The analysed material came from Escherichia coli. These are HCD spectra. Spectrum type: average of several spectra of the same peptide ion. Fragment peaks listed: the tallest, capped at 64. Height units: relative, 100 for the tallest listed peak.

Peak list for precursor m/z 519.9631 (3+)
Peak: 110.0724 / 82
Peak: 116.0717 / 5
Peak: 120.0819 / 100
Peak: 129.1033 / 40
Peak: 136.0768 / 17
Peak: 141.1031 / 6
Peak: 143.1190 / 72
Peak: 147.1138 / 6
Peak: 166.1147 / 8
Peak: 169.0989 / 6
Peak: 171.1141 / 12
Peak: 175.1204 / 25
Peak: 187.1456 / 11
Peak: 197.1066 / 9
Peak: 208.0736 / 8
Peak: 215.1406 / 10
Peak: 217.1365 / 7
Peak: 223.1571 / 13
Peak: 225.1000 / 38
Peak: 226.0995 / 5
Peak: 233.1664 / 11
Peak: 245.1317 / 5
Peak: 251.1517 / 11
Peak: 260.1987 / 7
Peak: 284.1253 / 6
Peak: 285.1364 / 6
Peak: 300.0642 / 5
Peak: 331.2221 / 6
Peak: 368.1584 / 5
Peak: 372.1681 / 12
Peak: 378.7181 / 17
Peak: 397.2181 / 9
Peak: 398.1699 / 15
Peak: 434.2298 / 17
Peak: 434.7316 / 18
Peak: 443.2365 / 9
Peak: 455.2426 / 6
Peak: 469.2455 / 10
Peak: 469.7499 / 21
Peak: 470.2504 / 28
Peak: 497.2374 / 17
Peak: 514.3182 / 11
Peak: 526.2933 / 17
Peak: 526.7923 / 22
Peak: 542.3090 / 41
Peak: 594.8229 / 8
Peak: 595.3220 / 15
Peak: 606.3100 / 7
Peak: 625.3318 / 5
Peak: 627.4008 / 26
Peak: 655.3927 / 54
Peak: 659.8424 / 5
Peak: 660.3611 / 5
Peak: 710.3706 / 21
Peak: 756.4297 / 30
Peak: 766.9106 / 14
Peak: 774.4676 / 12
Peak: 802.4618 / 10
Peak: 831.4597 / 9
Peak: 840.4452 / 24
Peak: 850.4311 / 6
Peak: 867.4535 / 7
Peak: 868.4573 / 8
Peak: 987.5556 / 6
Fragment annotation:
y2 +KL: 260.1987
y7: 756.4297
y7(2+): 378.7181
b4: 443.2365
b5 +V: 542.3090
b6 +I: 655.3927
b7 +F: 802.4618
a5: 514.3182
a6: 627.4008
a7: 774.4676
internal PAD: 284.1253
internal PADN: 398.1699
internal PADNV: 497.2374
internal PADNVK: 625.3318
immonium F: 120.0819
Leading candidate: RQTGVIFPADNVKL 90%
Formula: C70H116N20O20
Order not fixed by the main ion series: R1-G4, P8-V12, K13-L14